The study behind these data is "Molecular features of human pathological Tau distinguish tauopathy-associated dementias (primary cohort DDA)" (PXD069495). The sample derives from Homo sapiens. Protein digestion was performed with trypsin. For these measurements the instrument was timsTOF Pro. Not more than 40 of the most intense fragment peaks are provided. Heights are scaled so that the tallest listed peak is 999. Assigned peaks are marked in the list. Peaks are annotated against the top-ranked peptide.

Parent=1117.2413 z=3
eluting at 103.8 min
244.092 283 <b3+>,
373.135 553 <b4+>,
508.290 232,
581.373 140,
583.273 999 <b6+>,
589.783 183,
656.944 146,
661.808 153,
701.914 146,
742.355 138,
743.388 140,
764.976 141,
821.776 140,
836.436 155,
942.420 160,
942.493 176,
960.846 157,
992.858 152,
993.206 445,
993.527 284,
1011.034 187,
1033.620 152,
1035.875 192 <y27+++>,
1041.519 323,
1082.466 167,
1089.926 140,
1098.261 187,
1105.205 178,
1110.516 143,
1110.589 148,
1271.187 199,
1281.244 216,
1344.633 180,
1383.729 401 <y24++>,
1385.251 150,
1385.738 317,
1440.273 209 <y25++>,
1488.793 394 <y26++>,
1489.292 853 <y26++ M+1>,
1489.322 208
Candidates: {"GGEEPLPEGLFWLLVTGHIPTEEQVSWLSK selected as M+1": 0.50}
Measured neutral mass: 3348.702 Da (M+1 peak)